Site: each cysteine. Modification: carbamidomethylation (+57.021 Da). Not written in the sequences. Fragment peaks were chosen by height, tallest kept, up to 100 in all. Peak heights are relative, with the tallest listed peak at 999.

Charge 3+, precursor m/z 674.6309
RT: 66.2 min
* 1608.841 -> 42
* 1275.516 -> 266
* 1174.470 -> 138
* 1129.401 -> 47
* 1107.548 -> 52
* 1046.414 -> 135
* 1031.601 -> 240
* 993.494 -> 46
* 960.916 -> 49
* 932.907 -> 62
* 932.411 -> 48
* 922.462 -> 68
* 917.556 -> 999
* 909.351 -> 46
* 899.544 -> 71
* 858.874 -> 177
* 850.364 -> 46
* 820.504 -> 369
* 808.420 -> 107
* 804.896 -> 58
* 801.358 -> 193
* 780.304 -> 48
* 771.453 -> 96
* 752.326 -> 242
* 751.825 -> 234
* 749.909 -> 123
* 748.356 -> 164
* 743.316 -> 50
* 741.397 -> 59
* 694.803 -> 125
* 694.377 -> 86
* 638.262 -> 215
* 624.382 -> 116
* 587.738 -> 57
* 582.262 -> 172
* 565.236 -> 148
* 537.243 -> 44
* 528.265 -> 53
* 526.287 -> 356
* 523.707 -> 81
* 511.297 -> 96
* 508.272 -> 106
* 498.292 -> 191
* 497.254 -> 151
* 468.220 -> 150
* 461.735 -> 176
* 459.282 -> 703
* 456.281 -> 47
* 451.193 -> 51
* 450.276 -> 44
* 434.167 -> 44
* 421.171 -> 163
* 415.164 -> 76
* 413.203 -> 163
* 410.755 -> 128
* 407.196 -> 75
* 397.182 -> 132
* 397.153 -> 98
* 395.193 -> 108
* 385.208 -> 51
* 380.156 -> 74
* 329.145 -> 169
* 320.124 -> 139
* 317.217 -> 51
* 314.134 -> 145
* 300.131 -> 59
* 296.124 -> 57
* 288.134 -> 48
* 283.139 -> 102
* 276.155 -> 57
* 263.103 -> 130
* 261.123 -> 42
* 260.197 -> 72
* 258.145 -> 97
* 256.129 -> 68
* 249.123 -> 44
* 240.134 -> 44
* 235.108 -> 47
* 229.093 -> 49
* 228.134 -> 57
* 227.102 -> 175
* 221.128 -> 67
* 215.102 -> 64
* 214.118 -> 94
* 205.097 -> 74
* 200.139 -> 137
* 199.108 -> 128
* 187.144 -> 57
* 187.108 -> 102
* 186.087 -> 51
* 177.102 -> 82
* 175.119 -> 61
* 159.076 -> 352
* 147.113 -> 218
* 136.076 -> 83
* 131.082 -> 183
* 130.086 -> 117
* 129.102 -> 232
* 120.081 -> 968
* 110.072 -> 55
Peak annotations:
* 147.113 = y1
* 276.155 = y2
* 407.196 = y3
* 780.304 = y6
* 909.351 = y7
* 1046.414 = y8
* 523.707 = y8(2+)
* 1174.470 = y10
* 587.738 = y10(2+)
* 1275.516 = y11
* 638.262 = y11(2+)
* 694.803 = y12(2+)
* 751.825 = y13(2+)
* 801.358 = y14(2+)
* 858.874 = y15(2+)
* 932.411 = y16(2+)
* 960.916 = y17(2+)
* 159.076 = b2
* 421.171 = b4
* 129.102 = y1-18
* 130.086 = y1-17
* 258.145 = y2-18
* 743.316 = y13-17(2+)
* 850.364 = y15-17(2+)
* 288.134 = b3-18
* 131.082 = a2
* 320.124 = internal GFD
* 329.145 = internal DVN
* 110.072 = imm(H)
* 120.081 = imm(F)
* 752.326 = y13(2+) iso1
* 932.907 = y16(2+) iso1
Best match: TGFDVNITGAHEDEEMEK (prob. 99%)
Mods: none
Elemental formula: C84H128N22O34S
Mass error: +1.2 ppm
Explained intensity: 38%
Bond coverage: 14 of 17
From protein: Clathrin light chain (A0A0F7SLQ8)
Protein positions: 118-135
Stretches of unproven order: G9-A10, D13-E15
Likely also present: PESVLPANNANPPVLGHGIK (3+), giving b2 227.102, y2 260.197, b3 314.134, y3 317.217, b4 413.203, y5 511.297, b5 526.287, y6 624.382, b7 694.377, b8 808.420, y8 820.504, y9 917.556, b9 922.462, b10 993.494, y10 1031.601, b11 1107.548

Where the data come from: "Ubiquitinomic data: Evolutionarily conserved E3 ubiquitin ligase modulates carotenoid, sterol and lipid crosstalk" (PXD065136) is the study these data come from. Source organism: Phaffia rhodozyma. Sample conditions: strain: CBS 6938; genotype: wild type; material: cells; time: 12 h culture; extract: K-ε-GG ubiquitin remnant peptide enrichment. The digestion used trypsin. MS2 spectra: HCD, acquired on Q Exactive HF-X.